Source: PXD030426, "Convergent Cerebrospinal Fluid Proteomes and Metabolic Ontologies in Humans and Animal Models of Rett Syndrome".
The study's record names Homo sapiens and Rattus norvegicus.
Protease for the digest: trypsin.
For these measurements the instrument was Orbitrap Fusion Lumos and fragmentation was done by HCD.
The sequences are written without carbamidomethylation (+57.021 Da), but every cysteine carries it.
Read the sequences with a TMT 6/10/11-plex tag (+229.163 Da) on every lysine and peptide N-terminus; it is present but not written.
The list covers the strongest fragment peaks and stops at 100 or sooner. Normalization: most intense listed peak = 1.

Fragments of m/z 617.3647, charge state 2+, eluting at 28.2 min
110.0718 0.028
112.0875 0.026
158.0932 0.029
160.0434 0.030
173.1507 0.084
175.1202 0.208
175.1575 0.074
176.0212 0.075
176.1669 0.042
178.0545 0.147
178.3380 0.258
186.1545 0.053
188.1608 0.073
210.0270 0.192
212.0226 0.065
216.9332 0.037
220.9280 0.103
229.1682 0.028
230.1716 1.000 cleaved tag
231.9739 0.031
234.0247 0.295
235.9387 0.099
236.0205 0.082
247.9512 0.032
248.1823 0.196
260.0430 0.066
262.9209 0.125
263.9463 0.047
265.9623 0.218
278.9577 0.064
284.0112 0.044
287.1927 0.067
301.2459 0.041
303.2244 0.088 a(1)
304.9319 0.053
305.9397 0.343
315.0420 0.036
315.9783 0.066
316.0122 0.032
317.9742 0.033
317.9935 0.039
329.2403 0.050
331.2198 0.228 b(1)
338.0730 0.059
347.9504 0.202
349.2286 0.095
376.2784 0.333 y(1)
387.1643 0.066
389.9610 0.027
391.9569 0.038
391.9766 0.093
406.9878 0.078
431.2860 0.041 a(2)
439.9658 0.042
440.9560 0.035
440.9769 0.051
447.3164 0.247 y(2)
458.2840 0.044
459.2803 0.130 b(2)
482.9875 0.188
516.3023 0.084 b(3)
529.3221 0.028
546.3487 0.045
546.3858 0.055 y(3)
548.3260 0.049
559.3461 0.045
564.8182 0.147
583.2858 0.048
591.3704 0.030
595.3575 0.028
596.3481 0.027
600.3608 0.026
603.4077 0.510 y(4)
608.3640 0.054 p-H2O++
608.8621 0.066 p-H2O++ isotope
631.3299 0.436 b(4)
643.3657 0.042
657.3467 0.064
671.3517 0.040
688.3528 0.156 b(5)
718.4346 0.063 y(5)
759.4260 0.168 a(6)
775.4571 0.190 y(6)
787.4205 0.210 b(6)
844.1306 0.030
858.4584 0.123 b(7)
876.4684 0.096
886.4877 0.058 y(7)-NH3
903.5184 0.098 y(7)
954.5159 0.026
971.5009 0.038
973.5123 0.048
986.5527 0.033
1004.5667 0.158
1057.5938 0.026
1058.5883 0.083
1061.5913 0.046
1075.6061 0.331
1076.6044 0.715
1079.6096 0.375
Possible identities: {"TQGDGVAK": "near certain, 99%"}
Monoisotopic mass: 1232.7130 Da | Precursor error: +1.5 ppm | Cleavage: one end was not made by the enzyme